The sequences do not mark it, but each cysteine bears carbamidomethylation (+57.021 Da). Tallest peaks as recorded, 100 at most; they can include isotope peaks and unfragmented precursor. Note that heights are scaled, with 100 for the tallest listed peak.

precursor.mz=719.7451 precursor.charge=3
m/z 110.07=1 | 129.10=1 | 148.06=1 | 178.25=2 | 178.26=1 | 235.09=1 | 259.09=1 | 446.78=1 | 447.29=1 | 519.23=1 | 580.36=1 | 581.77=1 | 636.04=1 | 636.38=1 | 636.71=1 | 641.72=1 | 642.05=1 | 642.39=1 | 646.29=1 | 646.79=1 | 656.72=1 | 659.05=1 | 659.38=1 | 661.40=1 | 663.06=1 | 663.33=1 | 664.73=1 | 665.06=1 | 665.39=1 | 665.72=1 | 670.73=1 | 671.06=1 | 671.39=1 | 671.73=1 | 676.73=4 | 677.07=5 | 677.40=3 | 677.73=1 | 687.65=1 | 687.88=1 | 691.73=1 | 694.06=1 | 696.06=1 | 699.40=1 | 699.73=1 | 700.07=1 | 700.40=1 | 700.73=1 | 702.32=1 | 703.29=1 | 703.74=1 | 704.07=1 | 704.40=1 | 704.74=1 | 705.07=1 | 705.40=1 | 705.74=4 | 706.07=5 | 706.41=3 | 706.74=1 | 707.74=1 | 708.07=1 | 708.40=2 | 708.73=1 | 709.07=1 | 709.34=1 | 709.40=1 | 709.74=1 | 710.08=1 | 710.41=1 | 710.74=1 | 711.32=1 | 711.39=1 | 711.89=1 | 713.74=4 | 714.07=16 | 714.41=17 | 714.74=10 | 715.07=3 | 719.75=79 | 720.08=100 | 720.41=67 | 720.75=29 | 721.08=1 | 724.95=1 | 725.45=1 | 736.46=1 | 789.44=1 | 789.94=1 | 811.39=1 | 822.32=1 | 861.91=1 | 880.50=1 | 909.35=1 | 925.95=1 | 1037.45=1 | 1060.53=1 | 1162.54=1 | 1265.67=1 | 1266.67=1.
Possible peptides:
1. [-17.0265]-QIAKRRRLSSLRASTSKSE [probable]
Precursor error: -0.2 ppm; Bond coverage: 6 of 18; From protein: Small ribosomal subunit protein eS6 (RPS6, P62753); Location: 227-245; Organism: Homo sapiens; Residues the ladder does not order: Q1-R5, L8-R12, A13-K17
Fragment matches: 720.08 = p^3 13C, 719.75 = p^3, 720.41 = p^3 13C2, 720.75 = p^3 13C3, 714.41 = p-NH3^3 13C, 714.07 = p-NH3^3, 714.74 = p-NH3^3 13C2, 713.74 = p-H2O^3, 715.07 = p-NH3^3 13C3, 711.39 = y13^2, 711.89 = y13^2 13C, 446.78 = b7^2, 789.94 = y14^2 13C, 235.09 = y2, 789.44 = y14^2, 148.06 = y1, 736.46 = b6, 1265.67 = y12, 724.95 = b12^2, 580.36 = b5, 447.29 = b7^2 13C, 725.45 = b12^2 13C, 709.34 = y7, 1266.67 = y12 13C

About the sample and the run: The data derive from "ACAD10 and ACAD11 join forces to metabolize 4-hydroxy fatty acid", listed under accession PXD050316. The specimen is from Homo sapiens. Sample conditions: material: cell lysate affinity pull-down; extract: anti-HA pull-down. Digested with Glu-C. Instrument = Orbitrap Fusion Lumos; fragmentation = HCD.